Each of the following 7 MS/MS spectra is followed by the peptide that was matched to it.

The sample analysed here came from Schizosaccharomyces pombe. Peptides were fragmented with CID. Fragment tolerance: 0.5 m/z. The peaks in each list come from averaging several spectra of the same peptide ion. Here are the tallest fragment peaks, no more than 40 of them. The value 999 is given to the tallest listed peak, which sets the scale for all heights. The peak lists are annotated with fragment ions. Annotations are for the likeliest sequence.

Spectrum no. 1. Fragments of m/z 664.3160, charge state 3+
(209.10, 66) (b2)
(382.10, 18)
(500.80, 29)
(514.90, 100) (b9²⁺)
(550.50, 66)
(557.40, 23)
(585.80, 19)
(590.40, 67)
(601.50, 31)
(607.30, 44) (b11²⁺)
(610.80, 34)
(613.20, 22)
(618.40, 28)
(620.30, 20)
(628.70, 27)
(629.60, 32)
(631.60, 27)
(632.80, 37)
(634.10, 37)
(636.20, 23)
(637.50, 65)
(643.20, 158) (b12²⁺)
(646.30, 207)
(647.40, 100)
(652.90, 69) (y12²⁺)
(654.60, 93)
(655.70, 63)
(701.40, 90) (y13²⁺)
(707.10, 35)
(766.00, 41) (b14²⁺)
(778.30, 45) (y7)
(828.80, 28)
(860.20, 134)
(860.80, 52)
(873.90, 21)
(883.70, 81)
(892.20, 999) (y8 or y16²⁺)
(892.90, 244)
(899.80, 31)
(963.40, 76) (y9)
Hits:
1) AHPM(ox)HPQNVANAM(ox)VQSAR, good
Molecular formula: C81H131N29O26S2 | Share of listed intensity explained: 50% | Bonds covered: 7 of 17 | Protein: INO80 complex subunit 1 (iec1, Q9UTM0) | Residues the ladder does not order: A1-H2, P3-H5, Q7-V9, A10-N11, M13-V14, Q15-R18

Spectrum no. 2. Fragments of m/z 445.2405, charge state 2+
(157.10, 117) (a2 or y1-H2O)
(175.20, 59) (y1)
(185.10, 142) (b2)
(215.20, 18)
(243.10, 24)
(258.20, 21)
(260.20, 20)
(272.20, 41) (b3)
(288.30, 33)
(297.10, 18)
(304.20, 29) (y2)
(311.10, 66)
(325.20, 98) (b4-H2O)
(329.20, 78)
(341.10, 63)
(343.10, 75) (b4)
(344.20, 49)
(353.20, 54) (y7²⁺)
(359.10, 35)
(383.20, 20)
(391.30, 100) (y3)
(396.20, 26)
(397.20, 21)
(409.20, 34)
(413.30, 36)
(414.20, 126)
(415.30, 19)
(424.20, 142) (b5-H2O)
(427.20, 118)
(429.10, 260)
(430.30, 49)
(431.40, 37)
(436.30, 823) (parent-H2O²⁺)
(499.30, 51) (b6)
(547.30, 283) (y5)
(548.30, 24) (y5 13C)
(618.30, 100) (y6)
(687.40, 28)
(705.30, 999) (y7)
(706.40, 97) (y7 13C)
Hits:
1) AISAVGSER, firm
Molecular formula: C36H64N12O14 | Share of listed intensity explained: 73% | Bonds covered: 6 of 8 | Protein: Probable 5-methyltetrahydropteroyltriglutamate--homocysteine methyltransferase (met26, Q9UT19) | Residues the ladder does not order: A1-I2, V5-G6

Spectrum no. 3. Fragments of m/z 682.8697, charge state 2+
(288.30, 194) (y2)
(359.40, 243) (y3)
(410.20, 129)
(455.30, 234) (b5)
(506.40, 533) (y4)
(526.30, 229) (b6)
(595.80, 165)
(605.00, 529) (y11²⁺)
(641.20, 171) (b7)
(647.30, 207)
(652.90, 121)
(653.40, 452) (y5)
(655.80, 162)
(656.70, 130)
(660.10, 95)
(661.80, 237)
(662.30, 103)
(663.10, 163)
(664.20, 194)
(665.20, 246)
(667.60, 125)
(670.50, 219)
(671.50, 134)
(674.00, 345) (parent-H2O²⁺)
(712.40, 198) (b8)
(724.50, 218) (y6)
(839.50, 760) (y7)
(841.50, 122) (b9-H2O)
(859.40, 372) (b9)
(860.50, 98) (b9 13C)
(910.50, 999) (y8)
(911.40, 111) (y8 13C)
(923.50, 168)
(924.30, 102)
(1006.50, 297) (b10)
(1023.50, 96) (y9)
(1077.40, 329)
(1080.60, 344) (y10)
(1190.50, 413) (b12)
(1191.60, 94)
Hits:
1) GVQGLADAFFALR, firm
Molecular formula: C63H97N17O17 | Share of listed intensity explained: 69% | Bonds covered: 11 of 12 | Protein: Ribonucleoside-diphosphate reductase large chain (cdc22, P36602) | Residues the ladder does not order: G1-V2

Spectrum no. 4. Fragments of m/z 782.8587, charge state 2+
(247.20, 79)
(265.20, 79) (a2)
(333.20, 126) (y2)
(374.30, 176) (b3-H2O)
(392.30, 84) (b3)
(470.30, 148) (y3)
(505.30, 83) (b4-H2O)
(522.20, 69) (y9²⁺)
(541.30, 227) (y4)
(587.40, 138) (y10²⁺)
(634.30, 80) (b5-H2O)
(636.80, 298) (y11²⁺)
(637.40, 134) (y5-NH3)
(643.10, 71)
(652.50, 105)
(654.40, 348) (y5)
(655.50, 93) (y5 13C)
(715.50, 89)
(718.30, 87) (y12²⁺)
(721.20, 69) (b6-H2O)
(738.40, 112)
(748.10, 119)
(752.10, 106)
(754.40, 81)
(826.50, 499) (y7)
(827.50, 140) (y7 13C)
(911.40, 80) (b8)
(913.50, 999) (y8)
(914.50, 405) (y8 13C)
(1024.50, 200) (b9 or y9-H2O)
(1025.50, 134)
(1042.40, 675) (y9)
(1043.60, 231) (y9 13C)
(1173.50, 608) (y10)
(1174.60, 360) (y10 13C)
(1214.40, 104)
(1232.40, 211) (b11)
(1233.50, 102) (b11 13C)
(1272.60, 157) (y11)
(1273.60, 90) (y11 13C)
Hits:
1) EYVMESGDIAHWK, firm
Molecular formula: C70H101N17O22S | Share of listed intensity explained: 87% | Bonds covered: 10 of 12 | Protein: Obg-like ATPase 1 (SPAC27E2.03c, O13998) | Residues the ladder does not order: G7-D8, W12-K13

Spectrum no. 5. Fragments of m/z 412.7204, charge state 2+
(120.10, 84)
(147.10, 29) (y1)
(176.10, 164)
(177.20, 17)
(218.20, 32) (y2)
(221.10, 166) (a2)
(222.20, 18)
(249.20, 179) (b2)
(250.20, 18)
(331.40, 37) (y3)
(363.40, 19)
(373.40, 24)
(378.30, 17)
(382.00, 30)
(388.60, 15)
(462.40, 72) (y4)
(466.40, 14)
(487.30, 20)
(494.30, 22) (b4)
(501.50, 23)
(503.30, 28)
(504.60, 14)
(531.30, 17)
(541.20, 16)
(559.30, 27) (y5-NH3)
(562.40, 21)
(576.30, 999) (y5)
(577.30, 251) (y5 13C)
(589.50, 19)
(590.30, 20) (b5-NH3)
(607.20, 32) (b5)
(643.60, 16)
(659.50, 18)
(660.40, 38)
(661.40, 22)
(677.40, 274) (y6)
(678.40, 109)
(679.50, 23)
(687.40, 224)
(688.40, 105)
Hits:
1) FTNMLAK, firm
Molecular formula: C37H61N9O10S | Share of listed intensity explained: 65% | Bonds covered: 6 of 6 | Protein: Putative hydroxymethylpyrimidine/phosphomethylpyrimidine kinase 2 (SPBP8B7.18c, O94266) | Residues the ladder does not order: none

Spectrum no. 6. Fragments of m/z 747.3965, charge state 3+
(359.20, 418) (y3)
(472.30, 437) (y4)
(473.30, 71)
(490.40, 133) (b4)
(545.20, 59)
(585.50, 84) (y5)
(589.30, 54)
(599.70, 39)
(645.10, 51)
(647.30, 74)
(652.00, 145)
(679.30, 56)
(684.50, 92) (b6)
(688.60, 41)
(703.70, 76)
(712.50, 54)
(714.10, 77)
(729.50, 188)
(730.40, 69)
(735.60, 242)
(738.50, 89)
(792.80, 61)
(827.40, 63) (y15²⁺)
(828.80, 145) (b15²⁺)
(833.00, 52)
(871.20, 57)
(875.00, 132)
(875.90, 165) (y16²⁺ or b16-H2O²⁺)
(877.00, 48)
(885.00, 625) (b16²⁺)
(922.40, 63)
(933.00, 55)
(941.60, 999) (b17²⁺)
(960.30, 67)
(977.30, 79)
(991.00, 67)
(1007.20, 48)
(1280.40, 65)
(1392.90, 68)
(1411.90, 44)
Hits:
1) FTQLPPYIFSGADFALIPSR, good
Molecular formula: C108H158N24O28 | Share of listed intensity explained: 58% | Bonds covered: 6 of 19 | Protein: Cell wall alpha-1,3-glucan synthase ags1 (ags1, Q9USK8) | Residues the ladder does not order: F1-L4, Y7-A15, P18-R20

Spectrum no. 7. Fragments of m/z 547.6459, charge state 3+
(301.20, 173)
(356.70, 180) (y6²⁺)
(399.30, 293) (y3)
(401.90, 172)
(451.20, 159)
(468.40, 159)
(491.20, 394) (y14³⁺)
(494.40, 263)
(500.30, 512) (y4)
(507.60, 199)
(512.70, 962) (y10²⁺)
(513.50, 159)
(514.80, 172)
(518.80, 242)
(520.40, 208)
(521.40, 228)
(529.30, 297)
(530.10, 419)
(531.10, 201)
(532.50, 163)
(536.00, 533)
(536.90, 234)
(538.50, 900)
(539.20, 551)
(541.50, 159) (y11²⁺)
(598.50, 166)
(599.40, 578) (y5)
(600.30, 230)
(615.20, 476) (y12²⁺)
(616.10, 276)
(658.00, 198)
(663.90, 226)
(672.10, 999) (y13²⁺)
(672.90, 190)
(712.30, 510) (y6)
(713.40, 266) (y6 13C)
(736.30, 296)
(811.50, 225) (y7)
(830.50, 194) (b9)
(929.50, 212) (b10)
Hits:
1) GLKNFGGGVVLVTHSR, firm
Molecular formula: C73H121N23O20 | Share of listed intensity explained: 46% | Bonds covered: 10 of 15 | Protein: Elongation factor 3 (tef3, O94489) | Residues the ladder does not order: G1-L2, G7-V9, H14-R16